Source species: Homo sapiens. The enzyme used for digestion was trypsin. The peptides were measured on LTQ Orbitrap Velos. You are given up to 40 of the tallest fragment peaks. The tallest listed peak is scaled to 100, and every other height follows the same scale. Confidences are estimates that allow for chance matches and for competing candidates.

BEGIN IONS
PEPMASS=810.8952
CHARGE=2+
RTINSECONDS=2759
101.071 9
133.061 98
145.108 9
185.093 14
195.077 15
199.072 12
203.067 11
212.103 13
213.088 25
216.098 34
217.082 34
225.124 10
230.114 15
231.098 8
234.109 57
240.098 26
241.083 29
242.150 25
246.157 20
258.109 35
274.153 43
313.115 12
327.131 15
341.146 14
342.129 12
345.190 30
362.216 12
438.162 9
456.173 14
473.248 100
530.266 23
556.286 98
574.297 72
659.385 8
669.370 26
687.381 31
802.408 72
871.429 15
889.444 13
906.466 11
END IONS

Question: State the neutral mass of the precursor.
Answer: The value is 1619.776 Da, the product of (m/z − 1.00728) and 2.

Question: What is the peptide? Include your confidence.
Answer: [+144.1021]-EAQTLDSQIQETN
ID confidence: 99%

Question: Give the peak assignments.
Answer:
immonium Q: 101.07
y1: 133.06
cleaved tag: 145.11
int. DS: 203.07
int. QT-H2O: 212.10
int. ET-H2O: 213.09
y2-H2O: 216.10
y2-NH3: 217.08
int. QT: 230.11
int. ET: 231.10
y2: 234.11
int. QE-H2O: 240.10
int. QI: 242.15
a1: 246.16
int. QE: 258.11
b1: 274.15
b2: 345.19
b3: 473.25
b4-H2O: 556.29
b4: 574.30
a5: 659.39
b5-H2O: 669.37
b5: 687.38
b6: 802.41
b7-H2O: 871.43
b7: 889.44

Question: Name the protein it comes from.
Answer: Isoform 5 of Microtubule-associated protein 4 (MAP4, P27816-5), residues 797 to 809.

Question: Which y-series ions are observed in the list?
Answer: y1 and y2.

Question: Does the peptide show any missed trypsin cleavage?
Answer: It has none.

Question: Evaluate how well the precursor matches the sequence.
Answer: The computed m/z is 810.8953; the error is therefore -0.1 ppm.